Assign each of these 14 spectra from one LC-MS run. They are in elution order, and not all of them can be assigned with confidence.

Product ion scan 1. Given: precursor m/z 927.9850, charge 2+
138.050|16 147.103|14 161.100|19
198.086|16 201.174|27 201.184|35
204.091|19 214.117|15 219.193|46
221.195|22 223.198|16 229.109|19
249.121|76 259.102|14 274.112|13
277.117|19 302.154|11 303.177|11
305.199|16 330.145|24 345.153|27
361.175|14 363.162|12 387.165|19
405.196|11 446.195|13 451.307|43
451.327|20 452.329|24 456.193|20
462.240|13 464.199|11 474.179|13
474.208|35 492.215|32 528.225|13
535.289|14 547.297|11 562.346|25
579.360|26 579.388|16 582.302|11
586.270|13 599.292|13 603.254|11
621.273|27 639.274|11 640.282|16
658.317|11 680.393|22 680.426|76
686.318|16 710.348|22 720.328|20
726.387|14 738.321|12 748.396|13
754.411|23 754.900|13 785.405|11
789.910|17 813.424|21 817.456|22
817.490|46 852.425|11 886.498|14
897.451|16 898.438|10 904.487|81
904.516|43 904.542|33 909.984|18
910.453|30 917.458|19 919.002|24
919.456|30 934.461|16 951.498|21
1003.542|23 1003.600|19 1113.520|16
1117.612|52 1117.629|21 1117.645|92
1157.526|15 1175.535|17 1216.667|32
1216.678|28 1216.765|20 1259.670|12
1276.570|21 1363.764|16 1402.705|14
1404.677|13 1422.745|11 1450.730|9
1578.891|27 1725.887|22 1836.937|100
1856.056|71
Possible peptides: {"EFAGSFVNVSHTQK(itraq8)": "99%"}
Peak annotations:
m/z 249.121: a2
m/z 277.117: b2
m/z 330.145: b3-18
m/z 387.165: b4-18
m/z 451.327: y1
m/z 492.215: b5
m/z 562.346: y2-17
m/z 579.388: y2
m/z 621.273: b6-18
m/z 639.274: b6
m/z 680.426: y3
m/z 720.328: b7-18
m/z 754.411: y11^2+
m/z 817.490: y4
m/z 886.498: y5-18
m/z 904.516: y5
m/z 919.456: parent-17^2+
m/z 1003.600: y6
m/z 1117.629: y7
m/z 1157.526: b11-18
m/z 1175.535: b11
m/z 1216.678: y8
m/z 1363.764: y9
m/z 1404.677: b13

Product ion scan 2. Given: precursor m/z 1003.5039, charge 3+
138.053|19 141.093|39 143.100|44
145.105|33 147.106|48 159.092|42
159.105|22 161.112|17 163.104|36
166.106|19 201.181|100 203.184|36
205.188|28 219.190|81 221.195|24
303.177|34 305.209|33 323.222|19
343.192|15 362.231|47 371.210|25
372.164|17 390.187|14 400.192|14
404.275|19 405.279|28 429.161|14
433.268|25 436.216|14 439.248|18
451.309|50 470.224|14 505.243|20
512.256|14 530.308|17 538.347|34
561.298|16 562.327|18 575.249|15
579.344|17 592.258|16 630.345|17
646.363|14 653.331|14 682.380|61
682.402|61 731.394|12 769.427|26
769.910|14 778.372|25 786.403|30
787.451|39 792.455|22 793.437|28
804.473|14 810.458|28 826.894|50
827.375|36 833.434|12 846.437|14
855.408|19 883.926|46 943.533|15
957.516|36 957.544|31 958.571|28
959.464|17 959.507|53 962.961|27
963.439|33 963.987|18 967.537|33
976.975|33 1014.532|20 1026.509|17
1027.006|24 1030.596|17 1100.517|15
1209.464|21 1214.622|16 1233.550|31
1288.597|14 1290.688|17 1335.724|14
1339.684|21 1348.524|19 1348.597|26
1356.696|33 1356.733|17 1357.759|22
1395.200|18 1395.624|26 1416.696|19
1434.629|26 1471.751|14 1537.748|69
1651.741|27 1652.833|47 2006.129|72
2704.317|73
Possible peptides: {"(itraq8)-GAQSRPEFGTSDN(deam)GGWVFQGSSK(itraq8)": "98%"}
Peak annotations:
m/z 159.092: immonium W
m/z 362.231: b1
m/z 405.279: a2
m/z 433.268: b2
m/z 538.347: y2
m/z 630.345: b4-18
m/z 682.402: y4
m/z 787.451: b5-17
m/z 792.455: y5-18
m/z 793.437: y5-17
m/z 804.473: b5
m/z 810.458: y5
m/z 826.894: b13^2+
m/z 855.408: b14^2+
m/z 883.926: b15^2+
m/z 957.544: y6
m/z 976.975: b16^2+
m/z 1026.509: b17^2+
m/z 1027.006: b17^2+ iso1
m/z 1288.597: y21^2+
m/z 1339.684: y10-17
m/z 1356.733: y10
m/z 1471.751: y11
m/z 1537.748: b12

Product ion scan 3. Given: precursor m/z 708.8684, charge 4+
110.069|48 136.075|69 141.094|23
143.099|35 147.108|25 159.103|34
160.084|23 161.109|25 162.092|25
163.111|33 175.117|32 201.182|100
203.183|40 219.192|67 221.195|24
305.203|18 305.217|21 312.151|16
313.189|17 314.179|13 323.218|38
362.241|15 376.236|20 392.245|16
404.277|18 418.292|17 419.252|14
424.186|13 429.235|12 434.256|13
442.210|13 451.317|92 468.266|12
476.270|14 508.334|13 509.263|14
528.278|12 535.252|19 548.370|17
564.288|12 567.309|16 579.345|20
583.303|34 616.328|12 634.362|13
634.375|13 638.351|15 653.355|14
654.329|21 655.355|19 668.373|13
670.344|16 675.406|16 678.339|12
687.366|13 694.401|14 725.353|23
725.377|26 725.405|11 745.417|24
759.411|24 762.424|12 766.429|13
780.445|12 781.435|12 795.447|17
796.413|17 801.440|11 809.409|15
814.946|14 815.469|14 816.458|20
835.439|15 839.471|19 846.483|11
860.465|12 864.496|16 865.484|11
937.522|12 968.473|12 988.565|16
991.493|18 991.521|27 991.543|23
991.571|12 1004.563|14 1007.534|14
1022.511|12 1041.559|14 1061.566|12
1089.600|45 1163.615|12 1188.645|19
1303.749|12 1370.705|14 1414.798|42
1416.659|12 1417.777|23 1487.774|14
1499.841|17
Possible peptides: {"(itraq8)-YDAAAYNQMILNARPN(deam)GVNK(itraq8)": "35%", "(itraq8)-YDAAAYNQMILNARPNGVN(deam)K(itraq8)": "20%", "(itraq8)-YDAAAYNQMILN(deam)ARPNGVNK(itraq8)": "5%"}
These differ only in where the modification sits.
Peak annotations for the first candidate:
m/z 136.075: immonium Y
m/z 451.317: y1
m/z 583.303: b2
m/z 694.401: y10^2+
m/z 725.377: b4
m/z 796.413: b5
m/z 816.458: y12^2+
m/z 937.522: y14^2+

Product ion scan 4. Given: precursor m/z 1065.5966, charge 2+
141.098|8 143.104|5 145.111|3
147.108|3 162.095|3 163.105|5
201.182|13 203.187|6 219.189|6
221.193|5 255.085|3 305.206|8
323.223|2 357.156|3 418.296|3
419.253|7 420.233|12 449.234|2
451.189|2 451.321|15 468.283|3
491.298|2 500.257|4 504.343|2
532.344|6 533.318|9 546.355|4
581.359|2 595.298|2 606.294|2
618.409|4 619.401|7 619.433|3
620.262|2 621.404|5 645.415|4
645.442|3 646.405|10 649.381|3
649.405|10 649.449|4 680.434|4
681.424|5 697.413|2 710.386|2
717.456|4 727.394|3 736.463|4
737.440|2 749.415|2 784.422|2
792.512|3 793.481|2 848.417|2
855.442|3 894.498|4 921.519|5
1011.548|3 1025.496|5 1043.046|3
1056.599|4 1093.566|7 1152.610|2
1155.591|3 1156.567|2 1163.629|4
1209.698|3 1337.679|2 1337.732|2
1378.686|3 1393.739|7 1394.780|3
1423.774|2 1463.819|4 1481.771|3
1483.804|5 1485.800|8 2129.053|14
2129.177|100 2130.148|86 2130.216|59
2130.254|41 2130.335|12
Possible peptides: {"(itraq8)-N(deam)LIFQGDSTISPTK(itraq8)": "60%"}
Peak annotations:
m/z 420.233: b1
m/z 451.321: y1
m/z 533.318: b2
m/z 618.409: a3
m/z 646.405: b3
m/z 736.463: y4
m/z 793.481: b4
m/z 921.519: b5
m/z 1056.599: parent-18^2+
m/z 1093.566: b7
m/z 1337.732: y10
m/z 1481.771: b11

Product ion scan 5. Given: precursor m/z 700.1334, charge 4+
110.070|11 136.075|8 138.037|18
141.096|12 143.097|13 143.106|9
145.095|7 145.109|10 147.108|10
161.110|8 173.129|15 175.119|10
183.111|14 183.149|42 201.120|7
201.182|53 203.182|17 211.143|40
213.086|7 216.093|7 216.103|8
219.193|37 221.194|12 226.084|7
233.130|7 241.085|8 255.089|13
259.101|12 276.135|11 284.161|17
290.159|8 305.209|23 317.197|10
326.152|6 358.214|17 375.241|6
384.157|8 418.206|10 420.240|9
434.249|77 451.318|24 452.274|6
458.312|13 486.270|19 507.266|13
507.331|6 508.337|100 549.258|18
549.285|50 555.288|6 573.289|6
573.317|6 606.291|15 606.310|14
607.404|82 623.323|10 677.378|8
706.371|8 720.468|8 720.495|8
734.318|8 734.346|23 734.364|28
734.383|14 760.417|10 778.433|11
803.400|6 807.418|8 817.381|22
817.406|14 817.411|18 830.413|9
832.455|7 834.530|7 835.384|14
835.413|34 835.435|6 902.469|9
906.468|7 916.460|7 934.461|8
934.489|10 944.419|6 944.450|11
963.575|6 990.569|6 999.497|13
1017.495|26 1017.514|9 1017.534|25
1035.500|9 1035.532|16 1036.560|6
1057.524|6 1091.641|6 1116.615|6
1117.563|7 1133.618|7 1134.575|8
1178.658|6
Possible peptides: {"(itraq8)-EN(deam)GQTVTVPLFQSQENIVGK(itraq8)": "98%"}
Peak annotations:
m/z 358.214: internal PLF
m/z 434.249: b1
m/z 451.318: y1
m/z 486.270: internal PLFQ
m/z 508.337: y2
m/z 549.285: b2
m/z 606.310: b3
m/z 607.404: y3
m/z 706.371: a4
m/z 720.495: y4
m/z 734.364: b4
m/z 807.418: a5
m/z 817.406: b5-18
m/z 832.455: y12^2+
m/z 834.530: y5
m/z 835.413: b5
m/z 916.460: b6-18
m/z 934.489: b6
m/z 963.575: y6
m/z 1017.514: b7-18
m/z 1035.532: b7
m/z 1091.641: y7
m/z 1116.615: y18-17^2+
m/z 1117.563: b8-17
m/z 1134.575: b8
m/z 1178.658: y8

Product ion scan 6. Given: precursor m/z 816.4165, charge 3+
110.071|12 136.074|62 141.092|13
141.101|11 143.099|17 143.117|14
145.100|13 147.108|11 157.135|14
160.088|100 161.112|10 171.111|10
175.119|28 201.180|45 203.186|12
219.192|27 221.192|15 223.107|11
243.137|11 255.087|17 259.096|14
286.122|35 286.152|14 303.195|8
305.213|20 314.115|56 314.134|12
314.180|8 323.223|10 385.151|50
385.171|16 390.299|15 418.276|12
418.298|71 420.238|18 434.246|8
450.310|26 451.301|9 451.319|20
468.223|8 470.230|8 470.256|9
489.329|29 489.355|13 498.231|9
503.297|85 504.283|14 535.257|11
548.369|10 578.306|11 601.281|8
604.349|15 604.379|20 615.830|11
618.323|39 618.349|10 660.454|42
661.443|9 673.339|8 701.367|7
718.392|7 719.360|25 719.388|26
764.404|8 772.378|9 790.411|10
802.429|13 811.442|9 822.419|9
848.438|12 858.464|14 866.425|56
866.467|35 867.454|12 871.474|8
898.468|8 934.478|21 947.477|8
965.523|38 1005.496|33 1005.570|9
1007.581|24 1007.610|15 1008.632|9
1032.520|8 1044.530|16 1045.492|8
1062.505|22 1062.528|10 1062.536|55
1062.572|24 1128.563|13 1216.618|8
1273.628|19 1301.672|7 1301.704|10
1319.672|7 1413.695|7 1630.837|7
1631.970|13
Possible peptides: {"(itraq8)-IAN(deam)DTNAGLGSYVFTN(deam)SIQR": "95%"}
Peak annotations:
m/z 136.074: immonium Y
m/z 175.119: y1
m/z 286.152: y2-17
m/z 305.213: cleaved tag
m/z 390.299: a1
m/z 418.298: b1
m/z 489.329: b2
m/z 503.297: y4
m/z 604.349: b3
m/z 618.323: y5
m/z 701.367: b4-18
m/z 719.360: y6
m/z 719.388: b4
m/z 802.429: b5-18
m/z 848.438: y7-18
m/z 866.425: y7
m/z 934.478: b6
m/z 947.477: y8-18
m/z 965.523: y8
m/z 1005.496: b7
m/z 1044.530: b8-18
m/z 1045.492: b8-17
m/z 1062.536: b8
m/z 1128.563: y9
m/z 1301.672: b11-18
m/z 1319.672: b11

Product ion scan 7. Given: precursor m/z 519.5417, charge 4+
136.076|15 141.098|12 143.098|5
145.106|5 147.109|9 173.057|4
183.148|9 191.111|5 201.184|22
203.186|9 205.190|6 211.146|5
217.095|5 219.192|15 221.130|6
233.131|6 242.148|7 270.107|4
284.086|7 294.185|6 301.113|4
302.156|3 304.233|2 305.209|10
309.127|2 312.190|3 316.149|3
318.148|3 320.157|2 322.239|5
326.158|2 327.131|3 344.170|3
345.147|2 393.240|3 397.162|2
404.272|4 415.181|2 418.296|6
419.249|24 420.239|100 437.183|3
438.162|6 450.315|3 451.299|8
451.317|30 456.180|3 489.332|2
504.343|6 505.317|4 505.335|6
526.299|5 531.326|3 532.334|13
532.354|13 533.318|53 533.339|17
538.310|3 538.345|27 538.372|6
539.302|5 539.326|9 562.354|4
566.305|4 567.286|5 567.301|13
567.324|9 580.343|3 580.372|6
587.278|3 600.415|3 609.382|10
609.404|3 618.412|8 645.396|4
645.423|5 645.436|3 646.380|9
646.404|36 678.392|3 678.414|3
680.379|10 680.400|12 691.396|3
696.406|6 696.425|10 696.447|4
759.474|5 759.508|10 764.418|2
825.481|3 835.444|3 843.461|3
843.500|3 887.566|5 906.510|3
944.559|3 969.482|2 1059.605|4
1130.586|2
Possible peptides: {"(itraq8)-N(deam)LILQGDATFSASK(itraq8) selected as M+1": "80%", "(itraq8)-N(deam)LILQ(deam)GDATFSASK(itraq8)": "10%"}
Either deamidation, or the instrument picked a heavier isotope.
Peak annotations for the first candidate:
m/z 301.113: internal QGD
m/z 305.209: cleaved tag
m/z 320.157: internal ATF
m/z 420.239: b1
m/z 451.317: y1
m/z 505.335: a2
m/z 533.318: b2
m/z 538.345: y2
m/z 609.382: y3
m/z 618.412: a3
m/z 646.404: b3
m/z 678.414: y4-18
m/z 696.425: y4
m/z 825.481: y5-18
m/z 843.500: y5
m/z 887.566: b5
m/z 944.559: b6
m/z 1059.605: b7
m/z 1130.586: y8

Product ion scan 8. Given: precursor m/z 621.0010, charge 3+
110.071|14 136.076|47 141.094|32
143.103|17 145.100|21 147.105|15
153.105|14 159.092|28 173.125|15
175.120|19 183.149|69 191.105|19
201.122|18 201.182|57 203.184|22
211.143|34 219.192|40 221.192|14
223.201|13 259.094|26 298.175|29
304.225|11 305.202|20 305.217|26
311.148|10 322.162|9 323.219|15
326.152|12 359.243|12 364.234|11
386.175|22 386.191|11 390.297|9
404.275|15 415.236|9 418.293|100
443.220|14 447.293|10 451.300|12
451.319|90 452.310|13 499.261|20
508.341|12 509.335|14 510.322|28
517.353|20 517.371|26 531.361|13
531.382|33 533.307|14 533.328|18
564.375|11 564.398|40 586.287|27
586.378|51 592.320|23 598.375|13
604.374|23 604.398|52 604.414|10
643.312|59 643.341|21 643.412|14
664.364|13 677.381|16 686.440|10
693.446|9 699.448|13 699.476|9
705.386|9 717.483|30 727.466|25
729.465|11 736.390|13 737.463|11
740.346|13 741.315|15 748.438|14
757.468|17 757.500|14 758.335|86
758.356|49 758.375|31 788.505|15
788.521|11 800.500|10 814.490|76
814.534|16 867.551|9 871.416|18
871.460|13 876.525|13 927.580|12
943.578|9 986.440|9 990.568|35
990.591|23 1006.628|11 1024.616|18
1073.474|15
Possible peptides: {"(itraq8)-LVSIASDIN(-nh3)GSLGDGR": "70%"}
Peak annotations:
m/z 175.120: y1
m/z 322.162: y7-18^2+
m/z 386.175: y4-18
m/z 390.297: a1
m/z 418.293: b1
m/z 499.261: y5-18
m/z 517.371: b2
m/z 586.287: y6-18
m/z 586.378: b3-18
m/z 604.398: b3
m/z 643.312: y7-18
m/z 699.476: b4-18
m/z 717.483: b4
m/z 740.346: y8-18
m/z 741.315: y8-17
m/z 758.335: y8
m/z 788.521: b5
m/z 871.416: y9
m/z 986.440: y10
m/z 990.568: b7
m/z 1073.474: y11

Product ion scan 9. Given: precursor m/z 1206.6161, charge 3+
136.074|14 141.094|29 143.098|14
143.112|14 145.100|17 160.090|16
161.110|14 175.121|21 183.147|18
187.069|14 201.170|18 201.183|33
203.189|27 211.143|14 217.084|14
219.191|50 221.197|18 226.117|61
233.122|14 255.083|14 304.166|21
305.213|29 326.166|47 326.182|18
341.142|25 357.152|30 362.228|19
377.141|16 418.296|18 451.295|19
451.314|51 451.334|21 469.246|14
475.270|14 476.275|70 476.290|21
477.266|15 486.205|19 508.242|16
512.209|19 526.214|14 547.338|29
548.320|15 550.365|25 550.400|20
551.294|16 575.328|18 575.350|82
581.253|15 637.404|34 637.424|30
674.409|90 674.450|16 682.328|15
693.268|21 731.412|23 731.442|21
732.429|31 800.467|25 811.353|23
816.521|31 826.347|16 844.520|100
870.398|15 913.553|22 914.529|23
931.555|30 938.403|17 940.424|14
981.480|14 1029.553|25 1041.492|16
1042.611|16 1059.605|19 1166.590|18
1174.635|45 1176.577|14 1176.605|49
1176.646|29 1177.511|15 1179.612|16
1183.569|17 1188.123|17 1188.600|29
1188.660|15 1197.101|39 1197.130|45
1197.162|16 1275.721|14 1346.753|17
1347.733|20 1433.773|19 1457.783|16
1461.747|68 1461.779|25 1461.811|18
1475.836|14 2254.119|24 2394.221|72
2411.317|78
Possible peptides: {"(itraq8)-GNVVGLSQN(deam)TGEPIDPQMEGIFDNYSVK(itraq8)": "90%"}
Peak annotations:
m/z 136.074: immonium Y
m/z 305.213: cleaved tag
m/z 362.228: b1
m/z 451.314: y1
m/z 476.275: b2
m/z 575.350: b3
m/z 637.424: y3
m/z 674.409: b4
m/z 731.442: b5
m/z 800.467: y4
m/z 816.521: a6
m/z 844.520: b6
m/z 913.553: b7-18
m/z 914.529: y5
m/z 931.555: b7
m/z 1029.553: y6
m/z 1059.605: b8
m/z 1174.635: b9
m/z 1176.605: y7
m/z 1346.753: y9
m/z 1457.783: y10-18
m/z 1461.747: b12
m/z 2254.119: b19-18

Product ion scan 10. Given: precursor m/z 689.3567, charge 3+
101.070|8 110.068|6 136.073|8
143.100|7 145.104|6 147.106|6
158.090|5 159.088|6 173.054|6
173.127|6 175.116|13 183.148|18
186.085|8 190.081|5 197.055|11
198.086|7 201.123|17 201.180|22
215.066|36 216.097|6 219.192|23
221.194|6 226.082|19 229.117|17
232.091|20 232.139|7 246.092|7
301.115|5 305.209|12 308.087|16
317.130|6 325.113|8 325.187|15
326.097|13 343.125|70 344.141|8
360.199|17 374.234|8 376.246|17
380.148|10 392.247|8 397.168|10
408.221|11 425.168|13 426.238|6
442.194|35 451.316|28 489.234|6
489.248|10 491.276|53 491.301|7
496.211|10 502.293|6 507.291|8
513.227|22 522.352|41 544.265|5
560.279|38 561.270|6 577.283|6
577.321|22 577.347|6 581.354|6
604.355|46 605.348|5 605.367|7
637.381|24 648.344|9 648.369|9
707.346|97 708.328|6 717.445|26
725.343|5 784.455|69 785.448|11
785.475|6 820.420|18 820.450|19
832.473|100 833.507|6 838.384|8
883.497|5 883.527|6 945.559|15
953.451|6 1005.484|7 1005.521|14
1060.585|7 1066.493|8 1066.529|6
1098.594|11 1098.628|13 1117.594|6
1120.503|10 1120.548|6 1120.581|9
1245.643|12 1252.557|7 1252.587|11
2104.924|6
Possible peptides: {"(itraq8)-ADLLDIN(deam)GQIFAEQGR selected as M+1": "90%"}
Peak annotations:
m/z 101.070: immonium Q
m/z 158.090: y1-17
m/z 175.116: y1
m/z 232.139: y2
m/z 301.115: internal N(deam)GQ
m/z 360.199: y3
m/z 376.246: b1
m/z 489.248: y4
m/z 491.276: b2
m/z 560.279: y5
m/z 604.355: b3
m/z 707.346: y6
m/z 717.445: b4
m/z 820.420: y7
m/z 832.473: b5
m/z 945.559: b6
m/z 1005.521: y9
m/z 1060.585: b7
m/z 1117.594: b8
m/z 1120.548: y10
m/z 1245.643: b9

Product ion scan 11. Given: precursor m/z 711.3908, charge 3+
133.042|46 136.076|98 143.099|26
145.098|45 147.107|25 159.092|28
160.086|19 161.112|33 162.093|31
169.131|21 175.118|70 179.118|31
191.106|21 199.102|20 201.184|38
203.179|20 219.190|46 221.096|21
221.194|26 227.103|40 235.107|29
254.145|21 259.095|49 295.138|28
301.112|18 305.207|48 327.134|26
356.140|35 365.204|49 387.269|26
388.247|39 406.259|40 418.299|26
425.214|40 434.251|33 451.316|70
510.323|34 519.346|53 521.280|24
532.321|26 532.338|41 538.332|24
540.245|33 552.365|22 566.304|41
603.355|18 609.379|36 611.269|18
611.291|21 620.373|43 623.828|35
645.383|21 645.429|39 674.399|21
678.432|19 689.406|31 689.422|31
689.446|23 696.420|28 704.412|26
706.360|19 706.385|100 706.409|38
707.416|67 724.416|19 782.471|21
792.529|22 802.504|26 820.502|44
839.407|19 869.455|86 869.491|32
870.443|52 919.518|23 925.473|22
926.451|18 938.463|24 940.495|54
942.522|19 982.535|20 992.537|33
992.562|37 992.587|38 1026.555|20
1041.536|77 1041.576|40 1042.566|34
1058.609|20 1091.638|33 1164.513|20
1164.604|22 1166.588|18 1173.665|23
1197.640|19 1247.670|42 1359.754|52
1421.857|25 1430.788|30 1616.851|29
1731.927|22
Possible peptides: {"(itraq8)-TLTSLN(deam)GVTAYGFDLVR": "98%"}
Peak annotations:
m/z 136.076: immonium Y
m/z 175.118: y1
m/z 387.269: y3
m/z 406.259: b1
m/z 519.346: b2
m/z 521.280: y9^2+
m/z 689.406: b4-18
m/z 706.385: y6
m/z 707.416: b4
m/z 802.504: b5-18
m/z 820.502: b5
m/z 869.455: y7
m/z 940.495: y8
m/z 992.562: b7
m/z 1041.536: y9
m/z 1091.638: b8
m/z 1197.640: y11

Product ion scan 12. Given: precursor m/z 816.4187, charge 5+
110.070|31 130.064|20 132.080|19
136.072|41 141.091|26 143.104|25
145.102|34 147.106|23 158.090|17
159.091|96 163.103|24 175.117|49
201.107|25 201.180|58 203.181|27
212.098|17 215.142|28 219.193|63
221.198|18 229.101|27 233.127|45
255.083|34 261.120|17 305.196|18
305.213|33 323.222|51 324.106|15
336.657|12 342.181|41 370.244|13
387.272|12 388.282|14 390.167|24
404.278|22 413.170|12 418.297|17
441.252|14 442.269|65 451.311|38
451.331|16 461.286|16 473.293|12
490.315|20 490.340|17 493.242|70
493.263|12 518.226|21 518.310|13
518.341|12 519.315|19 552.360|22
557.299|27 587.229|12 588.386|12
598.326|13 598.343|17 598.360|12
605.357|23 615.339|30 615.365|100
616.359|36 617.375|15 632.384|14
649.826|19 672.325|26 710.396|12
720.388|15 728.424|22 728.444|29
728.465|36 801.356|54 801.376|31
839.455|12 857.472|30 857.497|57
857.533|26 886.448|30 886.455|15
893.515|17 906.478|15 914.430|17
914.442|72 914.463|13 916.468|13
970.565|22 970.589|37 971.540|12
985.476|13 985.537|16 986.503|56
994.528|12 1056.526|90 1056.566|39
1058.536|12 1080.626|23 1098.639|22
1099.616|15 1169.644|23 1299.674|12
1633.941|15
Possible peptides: {"(itraq8)-HN(deam)DELAALETWDN(deam)GK(itraq8)PYEQSAQIEIPMLVR": "60%", "(itraq8)-HN(deam)DELAALETWDNGK(itraq8)PYEQSAQIEIPMLVR selected as M+1": "25%", "(itraq8)-HN(deam)DELAALETWDNGK(itraq8)PYEQSAQ(deam)IEIPMLVR": "10%"}
Peak annotations for the first candidate:
m/z 110.070: immonium H
m/z 158.090: y1-17
m/z 159.091: immonium W
m/z 175.117: y1
m/z 305.213: cleaved tag
m/z 342.181: internal IPM
m/z 370.244: y3-17
m/z 387.272: y3
m/z 390.167: internal PYE
m/z 441.252: internal PMLV
m/z 442.269: b1
m/z 493.242: b6^2+
m/z 518.226: internal PYEQ
m/z 518.310: y4
m/z 557.299: b2
m/z 598.343: y5-17
m/z 605.357: internal N(deam)GK(itraq8)
m/z 615.365: y5
m/z 649.826: b9^2+
m/z 672.325: b3
m/z 728.444: y6
m/z 801.376: b4
m/z 857.497: y7
m/z 886.455: a5
m/z 914.442: b5
m/z 970.565: y8
m/z 985.476: b6
m/z 1056.526: b7
m/z 1080.626: y9-18
m/z 1098.639: y9

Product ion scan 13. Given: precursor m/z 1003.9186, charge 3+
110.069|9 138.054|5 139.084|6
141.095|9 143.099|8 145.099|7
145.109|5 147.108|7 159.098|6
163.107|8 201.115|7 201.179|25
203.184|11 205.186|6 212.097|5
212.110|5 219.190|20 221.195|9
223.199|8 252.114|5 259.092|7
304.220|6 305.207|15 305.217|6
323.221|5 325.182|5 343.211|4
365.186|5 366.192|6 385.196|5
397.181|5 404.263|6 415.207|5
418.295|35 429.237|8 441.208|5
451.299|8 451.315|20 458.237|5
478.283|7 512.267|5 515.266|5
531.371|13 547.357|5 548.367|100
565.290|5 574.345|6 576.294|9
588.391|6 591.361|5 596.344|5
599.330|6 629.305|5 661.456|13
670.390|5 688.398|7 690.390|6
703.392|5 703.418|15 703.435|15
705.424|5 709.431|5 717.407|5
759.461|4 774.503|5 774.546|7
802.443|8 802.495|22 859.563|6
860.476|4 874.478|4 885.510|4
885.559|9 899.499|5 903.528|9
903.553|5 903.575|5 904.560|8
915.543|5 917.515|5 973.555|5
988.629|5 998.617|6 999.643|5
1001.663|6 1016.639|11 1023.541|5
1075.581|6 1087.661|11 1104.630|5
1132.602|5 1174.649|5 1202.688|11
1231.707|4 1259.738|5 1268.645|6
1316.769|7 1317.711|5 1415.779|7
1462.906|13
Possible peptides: {"(itraq8)-LLGDVTIAN(deam)GGVMPNIHNLLLPK(itraq8) selected as M+1": "90%"}
Peak annotations:
m/z 110.069: immonium H
m/z 418.295: b1
m/z 451.315: y1
m/z 531.371: b2
m/z 548.367: y2
m/z 588.391: b3
m/z 661.456: y3
m/z 703.435: b4
m/z 774.503: a5
m/z 774.546: y4
m/z 802.495: b5
m/z 903.553: b6
m/z 904.560: b6 iso1
m/z 988.629: a7
m/z 998.617: b7-18
m/z 1001.663: y6
m/z 1016.639: b7
m/z 1087.661: b8
m/z 1174.649: b20^2+
m/z 1202.688: b9
m/z 1259.738: b10
m/z 1415.779: b12
m/z 1462.906: y10

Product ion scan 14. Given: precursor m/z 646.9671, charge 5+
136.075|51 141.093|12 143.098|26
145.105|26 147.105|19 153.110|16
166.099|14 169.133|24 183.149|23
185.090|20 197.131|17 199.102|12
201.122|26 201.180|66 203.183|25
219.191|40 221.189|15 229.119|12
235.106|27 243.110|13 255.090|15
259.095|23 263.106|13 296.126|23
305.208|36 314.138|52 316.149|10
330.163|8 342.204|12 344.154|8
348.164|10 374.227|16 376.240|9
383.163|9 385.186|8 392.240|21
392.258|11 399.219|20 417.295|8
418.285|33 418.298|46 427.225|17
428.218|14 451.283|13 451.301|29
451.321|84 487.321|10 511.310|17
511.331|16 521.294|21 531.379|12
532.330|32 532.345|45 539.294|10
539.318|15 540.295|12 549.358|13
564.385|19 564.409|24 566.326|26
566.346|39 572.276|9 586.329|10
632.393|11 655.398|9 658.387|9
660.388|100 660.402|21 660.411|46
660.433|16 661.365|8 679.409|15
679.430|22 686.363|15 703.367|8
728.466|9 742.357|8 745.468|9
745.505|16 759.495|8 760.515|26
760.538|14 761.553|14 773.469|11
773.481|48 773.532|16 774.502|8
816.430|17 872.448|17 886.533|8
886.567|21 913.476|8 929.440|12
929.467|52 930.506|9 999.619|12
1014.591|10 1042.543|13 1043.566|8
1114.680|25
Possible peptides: {"(itraq8)-SFFEGGIYLPTDIISDISPLPVLK(itraq8) selected as M+1": "80%"}
Peak annotations:
m/z 136.075: immonium Y
m/z 392.240: b1
m/z 451.321: y1
m/z 511.310: a2
m/z 521.294: b2-18
m/z 539.318: b2
m/z 564.409: y2
m/z 658.387: a3
m/z 760.515: y4
m/z 872.448: b5
m/z 929.467: b6
m/z 1042.543: b7

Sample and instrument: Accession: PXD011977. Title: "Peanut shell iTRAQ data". In terms of species, the sample is from Arachis hypogaea. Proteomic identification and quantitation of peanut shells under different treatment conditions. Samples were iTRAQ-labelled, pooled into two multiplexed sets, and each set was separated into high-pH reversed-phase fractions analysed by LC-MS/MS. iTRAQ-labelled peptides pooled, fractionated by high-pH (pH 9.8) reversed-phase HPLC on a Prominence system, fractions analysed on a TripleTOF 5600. Sample conditions: run type: fraction series; material: shell; extract: high-pH reversed-phase peptide fraction; itraq channels: mixed treatment conditions. The proteins were cleaved with trypsin. Tandem mass spectra were obtained on TripleTOF 5600.